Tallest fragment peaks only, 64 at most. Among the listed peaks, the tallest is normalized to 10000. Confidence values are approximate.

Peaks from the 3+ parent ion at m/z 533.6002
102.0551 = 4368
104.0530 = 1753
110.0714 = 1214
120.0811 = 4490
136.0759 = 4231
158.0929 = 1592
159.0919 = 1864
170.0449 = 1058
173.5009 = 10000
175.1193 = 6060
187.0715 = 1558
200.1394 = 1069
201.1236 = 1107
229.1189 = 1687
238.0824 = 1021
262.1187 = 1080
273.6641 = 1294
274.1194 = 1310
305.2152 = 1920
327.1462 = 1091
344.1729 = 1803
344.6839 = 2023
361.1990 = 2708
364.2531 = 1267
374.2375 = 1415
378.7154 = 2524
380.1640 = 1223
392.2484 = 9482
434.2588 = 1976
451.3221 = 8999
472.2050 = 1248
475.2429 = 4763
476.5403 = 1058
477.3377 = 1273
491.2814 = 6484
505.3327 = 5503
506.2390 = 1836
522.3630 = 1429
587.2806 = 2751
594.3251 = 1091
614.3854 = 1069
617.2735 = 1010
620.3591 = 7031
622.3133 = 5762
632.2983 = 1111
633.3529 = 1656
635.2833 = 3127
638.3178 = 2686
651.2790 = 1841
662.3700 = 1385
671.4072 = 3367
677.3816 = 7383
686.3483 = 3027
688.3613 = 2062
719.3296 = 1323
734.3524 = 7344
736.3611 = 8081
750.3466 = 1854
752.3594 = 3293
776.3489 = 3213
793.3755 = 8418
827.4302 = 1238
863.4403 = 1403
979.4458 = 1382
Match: [TMTpro]-SLDGEGNFNWR
Confidence: confident, 99%
Lower-ranked matches: none
Calculated monoisotopic mass: 1597.7810 Da; Error: -1.4 ppm; Cleavages seen: 10 of 10; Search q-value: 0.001; Source protein: Myoferlin (Myof, Q69ZN7); Location: 1824-1834; Organism: Mus musculus; Observed mass: 1597.779 Da; Order not shown by the fragments: none
Fragment matches: immonium E = 102.0551 | immonium F = 120.0811 | y1-NH3 = 158.0929 | immonium W = 159.0919 | y1 = 175.1193 | int GE = 187.0715 | int LD-CO = 201.1236 | int LD = 229.1189 | int NF = 262.1187 | intact tag = 305.2152 | y2-NH3 = 344.1729 | y2 = 361.1990 | a1 = 364.2531 | b1 = 392.2484 | y3 = 475.2429 | a2 = 477.3377 | b2 = 505.3327 | b3 = 620.3591 | y4 = 622.3133 | b4 = 677.3816 | y5-NH3 = 719.3296 | y5 = 736.3611 | y6-NH3 = 776.3489 | y6 = 793.3755 | b6 = 863.4403 | y8 = 979.4458

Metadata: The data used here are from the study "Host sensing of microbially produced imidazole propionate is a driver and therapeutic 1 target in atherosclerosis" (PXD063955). Sample source (organism): Mus musculus. Peptides were produced with trypsin as the protease. Acquisition details: instrument Orbitrap Fusion, fragmentation HCD.